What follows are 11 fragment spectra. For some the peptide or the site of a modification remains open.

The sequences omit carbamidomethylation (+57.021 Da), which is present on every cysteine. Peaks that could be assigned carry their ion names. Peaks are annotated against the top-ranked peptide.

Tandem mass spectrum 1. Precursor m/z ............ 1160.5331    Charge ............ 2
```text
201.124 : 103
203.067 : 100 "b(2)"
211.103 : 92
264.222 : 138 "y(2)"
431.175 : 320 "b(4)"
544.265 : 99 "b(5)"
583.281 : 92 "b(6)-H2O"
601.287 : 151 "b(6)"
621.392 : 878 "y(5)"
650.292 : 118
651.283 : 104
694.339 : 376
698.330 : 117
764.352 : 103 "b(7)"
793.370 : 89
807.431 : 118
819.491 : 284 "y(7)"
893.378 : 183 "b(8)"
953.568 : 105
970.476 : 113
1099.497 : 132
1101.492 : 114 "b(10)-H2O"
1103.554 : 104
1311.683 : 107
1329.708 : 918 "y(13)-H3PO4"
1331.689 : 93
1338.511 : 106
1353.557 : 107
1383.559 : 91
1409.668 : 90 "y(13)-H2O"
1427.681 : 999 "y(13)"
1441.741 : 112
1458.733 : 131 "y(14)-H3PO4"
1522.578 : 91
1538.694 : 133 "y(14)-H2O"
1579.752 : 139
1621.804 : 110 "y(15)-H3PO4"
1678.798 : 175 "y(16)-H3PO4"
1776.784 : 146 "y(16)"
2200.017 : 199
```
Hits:
#1 SDLDLGYEPEGSAS[Phospho]PTPPYLK[Label:2H(4)], 75%
#2 SDLDLGYEPEGS[Phospho]ASPTPPYLK[Label:2H(4)], 15%
Protein match: Axin-1 (AXIN1, O15169)
Residues: 64-84

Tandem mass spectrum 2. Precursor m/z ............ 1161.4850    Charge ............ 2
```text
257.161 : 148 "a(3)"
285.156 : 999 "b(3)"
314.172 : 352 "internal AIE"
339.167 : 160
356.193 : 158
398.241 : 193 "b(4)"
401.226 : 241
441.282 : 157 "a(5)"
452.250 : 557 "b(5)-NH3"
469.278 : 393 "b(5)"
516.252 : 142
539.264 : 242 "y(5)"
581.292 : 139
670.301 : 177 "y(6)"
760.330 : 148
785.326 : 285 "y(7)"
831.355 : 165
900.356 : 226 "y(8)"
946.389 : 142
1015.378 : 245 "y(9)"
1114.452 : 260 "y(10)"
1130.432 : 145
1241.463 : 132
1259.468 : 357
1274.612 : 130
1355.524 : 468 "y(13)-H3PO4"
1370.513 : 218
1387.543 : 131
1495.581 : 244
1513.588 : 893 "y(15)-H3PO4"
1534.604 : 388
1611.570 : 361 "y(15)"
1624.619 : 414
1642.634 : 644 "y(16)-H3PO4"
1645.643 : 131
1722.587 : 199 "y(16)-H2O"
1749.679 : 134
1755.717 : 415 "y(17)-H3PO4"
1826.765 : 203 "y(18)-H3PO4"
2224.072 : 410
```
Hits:
#1 NGILAIEGTGS[Phospho]DVDDDMSGDEK[Label:2H(4)], 95%
Protein match: Ubiquitin carboxyl-terminal hydrolase 9X (USP9X, Q93008)
Residues: 1583-1604

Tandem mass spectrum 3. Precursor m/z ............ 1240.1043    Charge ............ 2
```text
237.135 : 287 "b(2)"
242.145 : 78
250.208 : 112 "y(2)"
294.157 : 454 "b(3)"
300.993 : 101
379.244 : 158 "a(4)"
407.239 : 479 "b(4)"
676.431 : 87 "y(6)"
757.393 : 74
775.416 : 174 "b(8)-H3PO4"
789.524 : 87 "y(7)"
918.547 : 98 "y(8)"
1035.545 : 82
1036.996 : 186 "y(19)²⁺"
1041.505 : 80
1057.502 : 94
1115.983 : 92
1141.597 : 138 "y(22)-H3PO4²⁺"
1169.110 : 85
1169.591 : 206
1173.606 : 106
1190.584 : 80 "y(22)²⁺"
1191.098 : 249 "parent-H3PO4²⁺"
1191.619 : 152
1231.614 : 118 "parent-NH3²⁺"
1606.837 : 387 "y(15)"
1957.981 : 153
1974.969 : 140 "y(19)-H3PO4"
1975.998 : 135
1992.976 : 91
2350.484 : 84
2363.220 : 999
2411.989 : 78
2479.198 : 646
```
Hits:
#1 VHGLPTTS[Phospho]PSGMNMAELAQQVVK[Label:2H(4)], 75%
#2 VHGLPT[Phospho]TSPSGMNMAELAQQVVK[Label:2H(4)], 10%
Protein match: Transcription factor EB (TFEB, P19484)
Residues: 325-347

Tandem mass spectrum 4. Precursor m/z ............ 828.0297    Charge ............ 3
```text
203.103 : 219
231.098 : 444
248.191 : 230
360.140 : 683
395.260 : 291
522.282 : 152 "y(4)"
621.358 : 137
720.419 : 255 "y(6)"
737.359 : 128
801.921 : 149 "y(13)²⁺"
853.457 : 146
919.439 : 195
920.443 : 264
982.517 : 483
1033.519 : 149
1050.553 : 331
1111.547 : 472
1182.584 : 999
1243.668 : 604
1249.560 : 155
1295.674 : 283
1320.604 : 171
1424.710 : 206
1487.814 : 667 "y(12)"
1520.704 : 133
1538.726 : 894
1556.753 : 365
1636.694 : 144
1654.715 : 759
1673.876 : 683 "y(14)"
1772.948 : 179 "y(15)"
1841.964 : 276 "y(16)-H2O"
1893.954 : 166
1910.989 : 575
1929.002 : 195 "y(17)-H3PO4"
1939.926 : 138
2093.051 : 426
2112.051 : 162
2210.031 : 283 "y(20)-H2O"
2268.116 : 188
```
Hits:
#1 S[Phospho]SGSGS[Phospho]SVADER[Label:13C(6)]VDYVVVDQQK[Label:2H(4)], 15%
#2 S[Phospho]SGS[Phospho]GSSVADER[Label:13C(6)]VDYVVVDQQK[Label:2H(4)], 15%
#3 S[Phospho]SGSGSS[Phospho]VADER[Label:13C(6)]VDYVVVDQQK[Label:2H(4)], 10%
#4 S[Phospho]S[Phospho]GSGSSVADER[Label:13C(6)]VDYVVVDQQK[Label:2H(4)], 10%

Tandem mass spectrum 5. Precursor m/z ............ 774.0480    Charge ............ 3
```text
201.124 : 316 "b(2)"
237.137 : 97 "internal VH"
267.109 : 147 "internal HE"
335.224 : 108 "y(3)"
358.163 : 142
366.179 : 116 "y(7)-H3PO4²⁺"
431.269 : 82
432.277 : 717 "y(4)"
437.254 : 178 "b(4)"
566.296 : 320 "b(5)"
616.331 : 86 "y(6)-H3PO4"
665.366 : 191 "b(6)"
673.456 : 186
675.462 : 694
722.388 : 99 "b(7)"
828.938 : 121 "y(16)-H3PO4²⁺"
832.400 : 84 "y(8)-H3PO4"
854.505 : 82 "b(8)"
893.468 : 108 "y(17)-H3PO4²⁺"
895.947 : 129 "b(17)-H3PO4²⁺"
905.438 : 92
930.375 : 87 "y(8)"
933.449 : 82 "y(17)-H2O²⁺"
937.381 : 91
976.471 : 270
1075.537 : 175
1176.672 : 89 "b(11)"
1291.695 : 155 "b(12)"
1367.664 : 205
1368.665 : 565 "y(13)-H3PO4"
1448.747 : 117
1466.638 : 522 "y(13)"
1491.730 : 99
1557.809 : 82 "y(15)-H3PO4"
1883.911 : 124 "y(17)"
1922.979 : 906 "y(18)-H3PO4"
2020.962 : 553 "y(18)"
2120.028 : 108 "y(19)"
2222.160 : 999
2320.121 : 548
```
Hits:
#1 SLVHEVGK[Label:2H(4)]PPQDVTDDS[Phospho]PPSK[Label:2H(4)], 95%
Protein match: Msx2-interacting protein (SPEN, Q96T58)
Residues: 1206-1226

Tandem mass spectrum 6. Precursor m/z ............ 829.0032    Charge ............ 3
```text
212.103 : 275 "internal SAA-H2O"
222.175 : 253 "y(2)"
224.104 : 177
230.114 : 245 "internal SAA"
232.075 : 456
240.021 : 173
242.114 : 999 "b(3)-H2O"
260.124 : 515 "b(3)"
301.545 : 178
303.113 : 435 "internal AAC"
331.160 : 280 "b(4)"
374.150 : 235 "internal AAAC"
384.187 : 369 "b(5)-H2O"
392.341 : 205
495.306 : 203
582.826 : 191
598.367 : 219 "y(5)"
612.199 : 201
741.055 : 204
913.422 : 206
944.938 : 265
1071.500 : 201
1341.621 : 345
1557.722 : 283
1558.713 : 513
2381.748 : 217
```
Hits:
#1 TSAAACAVTDLS[Phospho]DDS[Phospho]DFDEK[Label:2H(4)]AK[Label:2H(4)], 35%
#2 TSAAACAVT[Phospho]DLSDDS[Phospho]DFDEK[Label:2H(4)]AK[Label:2H(4)], 10%
#3 TSAAACAVT[Phospho]DLS[Phospho]DDSDFDEK[Label:2H(4)]AK[Label:2H(4)], 10%

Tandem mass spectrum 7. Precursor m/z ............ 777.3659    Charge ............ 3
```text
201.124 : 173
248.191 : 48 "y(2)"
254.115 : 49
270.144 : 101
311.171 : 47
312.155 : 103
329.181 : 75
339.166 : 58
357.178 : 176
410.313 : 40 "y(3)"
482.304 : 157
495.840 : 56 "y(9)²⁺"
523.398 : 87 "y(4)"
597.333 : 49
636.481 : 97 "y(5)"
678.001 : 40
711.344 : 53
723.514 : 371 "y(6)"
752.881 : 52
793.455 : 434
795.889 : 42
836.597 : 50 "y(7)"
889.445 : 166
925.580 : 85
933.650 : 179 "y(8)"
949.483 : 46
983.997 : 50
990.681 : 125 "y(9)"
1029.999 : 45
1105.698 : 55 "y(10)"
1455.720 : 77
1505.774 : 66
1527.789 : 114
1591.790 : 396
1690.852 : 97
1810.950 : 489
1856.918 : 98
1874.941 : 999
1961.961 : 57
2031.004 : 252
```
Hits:
#1 ETADS[Phospho]HENNM[Oxidation]DGPISLIR[Label:13C(6)]PK[Label:2H(4)], 50%
#2 ET[Phospho]ADSHENNM[Oxidation]DGPISLIR[Label:13C(6)]PK[Label:2H(4)], 35%
Protein match: Zinc finger protein Helios (IKZF2, Q9UKS7)
Residues: 371-390

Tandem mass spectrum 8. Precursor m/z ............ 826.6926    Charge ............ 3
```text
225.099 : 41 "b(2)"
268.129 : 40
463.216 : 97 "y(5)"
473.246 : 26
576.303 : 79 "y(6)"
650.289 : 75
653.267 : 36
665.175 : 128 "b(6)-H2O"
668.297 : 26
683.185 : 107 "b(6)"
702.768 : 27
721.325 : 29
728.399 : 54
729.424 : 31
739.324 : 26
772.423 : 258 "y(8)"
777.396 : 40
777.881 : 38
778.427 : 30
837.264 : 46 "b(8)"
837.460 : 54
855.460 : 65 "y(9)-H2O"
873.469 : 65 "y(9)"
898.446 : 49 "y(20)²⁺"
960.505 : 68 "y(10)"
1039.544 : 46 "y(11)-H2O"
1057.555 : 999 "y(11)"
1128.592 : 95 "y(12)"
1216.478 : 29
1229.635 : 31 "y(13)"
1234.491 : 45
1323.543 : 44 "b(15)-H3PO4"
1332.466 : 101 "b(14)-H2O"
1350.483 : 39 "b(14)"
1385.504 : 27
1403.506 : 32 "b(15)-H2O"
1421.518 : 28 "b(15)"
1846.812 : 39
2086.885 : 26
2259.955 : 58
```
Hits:
#1 SHM[Oxidation]S[Phospho]GSPGPGGSNTAPSTPVIGGSDK, 50%
#2 SHM[Oxidation]SGS[Phospho]PGPGGSNTAPSTPVIGGSDK, 35%
Protein match: Extended synaptotagmin-2 (ESYT2, A0FGR8)
Residues: 688-713

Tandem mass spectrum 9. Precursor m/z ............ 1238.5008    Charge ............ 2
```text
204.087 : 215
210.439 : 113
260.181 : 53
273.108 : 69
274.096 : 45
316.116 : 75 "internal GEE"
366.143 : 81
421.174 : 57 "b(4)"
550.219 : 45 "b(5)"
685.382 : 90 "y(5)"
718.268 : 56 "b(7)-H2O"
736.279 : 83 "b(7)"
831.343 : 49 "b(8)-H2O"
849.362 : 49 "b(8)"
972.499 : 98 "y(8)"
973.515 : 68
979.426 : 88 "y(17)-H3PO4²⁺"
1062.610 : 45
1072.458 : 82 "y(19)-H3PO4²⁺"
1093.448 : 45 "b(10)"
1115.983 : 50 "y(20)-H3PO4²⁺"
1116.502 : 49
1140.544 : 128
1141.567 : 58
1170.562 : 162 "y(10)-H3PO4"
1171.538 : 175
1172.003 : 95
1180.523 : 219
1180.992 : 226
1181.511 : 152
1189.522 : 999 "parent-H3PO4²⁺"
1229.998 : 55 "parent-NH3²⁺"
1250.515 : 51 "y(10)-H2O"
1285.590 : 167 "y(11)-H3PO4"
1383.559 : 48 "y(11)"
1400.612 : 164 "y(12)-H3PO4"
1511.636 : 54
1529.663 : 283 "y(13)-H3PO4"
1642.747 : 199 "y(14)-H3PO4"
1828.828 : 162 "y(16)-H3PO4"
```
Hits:
#1 FSGEEGEIEDDES[Phospho]GTENR[Label:13C(6)]EEK[Label:2H(4)], 98%
Protein match: Thyroid hormone receptor-associated protein 3 (THRAP3, Q9Y2W1)
Residues: 927-947

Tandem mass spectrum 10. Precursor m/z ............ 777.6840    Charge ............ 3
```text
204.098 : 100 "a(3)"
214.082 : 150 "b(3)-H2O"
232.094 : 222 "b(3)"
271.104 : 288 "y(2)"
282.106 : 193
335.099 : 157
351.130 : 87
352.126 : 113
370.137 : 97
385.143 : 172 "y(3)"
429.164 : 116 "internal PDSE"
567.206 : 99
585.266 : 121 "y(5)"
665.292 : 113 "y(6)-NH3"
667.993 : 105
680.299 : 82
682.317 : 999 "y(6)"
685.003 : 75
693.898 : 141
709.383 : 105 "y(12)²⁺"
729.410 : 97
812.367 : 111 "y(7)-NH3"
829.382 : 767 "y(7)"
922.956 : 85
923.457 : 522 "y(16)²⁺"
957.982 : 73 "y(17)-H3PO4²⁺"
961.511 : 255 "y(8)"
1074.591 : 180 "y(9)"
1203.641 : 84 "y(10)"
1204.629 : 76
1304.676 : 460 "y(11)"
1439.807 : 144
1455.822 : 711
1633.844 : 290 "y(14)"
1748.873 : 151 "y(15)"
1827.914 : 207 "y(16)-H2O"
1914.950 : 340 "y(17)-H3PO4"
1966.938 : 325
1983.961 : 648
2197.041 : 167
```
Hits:
#1 SGSSS[Phospho]PDSEITELK[Label:2H(4)]FPSINHD, 95%
Protein match: CTP synthase 1 (CTPS1, P17812)
Residues: 571-591

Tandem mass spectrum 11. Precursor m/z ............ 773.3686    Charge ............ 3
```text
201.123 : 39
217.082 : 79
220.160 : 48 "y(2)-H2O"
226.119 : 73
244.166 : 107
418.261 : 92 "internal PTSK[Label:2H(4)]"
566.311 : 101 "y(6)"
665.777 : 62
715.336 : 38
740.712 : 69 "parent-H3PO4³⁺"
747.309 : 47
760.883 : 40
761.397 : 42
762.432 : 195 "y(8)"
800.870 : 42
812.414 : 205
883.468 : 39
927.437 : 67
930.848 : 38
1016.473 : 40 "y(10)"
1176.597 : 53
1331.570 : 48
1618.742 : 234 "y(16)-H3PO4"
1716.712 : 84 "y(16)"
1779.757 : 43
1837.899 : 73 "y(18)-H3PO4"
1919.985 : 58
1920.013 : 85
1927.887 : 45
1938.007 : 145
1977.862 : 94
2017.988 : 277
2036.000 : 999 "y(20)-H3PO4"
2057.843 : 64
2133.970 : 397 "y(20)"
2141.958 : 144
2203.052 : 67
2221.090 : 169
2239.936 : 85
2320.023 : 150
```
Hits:
#1 ALPTSK[Label:2H(4)]PEGS[Phospho]LHSS[Phospho]PVGPSSSK[Label:2H(4)], 50%
#2 ALPTSK[Label:2H(4)]PEGSLHS[Phospho]S[Phospho]PVGPSSSK[Label:2H(4)], 20%
#3 ALPTSK[Label:2H(4)]PEGS[Phospho]LHS[Phospho]SPVGPSSSK[Label:2H(4)], 15%
Protein match: Zinc finger CCCH domain-containing protein 4 (ZC3H4, Q9UPT8)
Residues: 895-916

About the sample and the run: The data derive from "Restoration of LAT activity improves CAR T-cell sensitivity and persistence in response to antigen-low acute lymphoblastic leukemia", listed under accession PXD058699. The origin of the sample is Homo sapiens. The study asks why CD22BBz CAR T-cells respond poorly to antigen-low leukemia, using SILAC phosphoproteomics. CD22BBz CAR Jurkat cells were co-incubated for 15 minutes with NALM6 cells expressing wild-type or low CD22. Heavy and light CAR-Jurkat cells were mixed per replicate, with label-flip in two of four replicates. Protease used: trypsin. What were the spectra measured on? Q Exactive HF-X. The software merged each recognised isotope cluster into one peak at charge 1.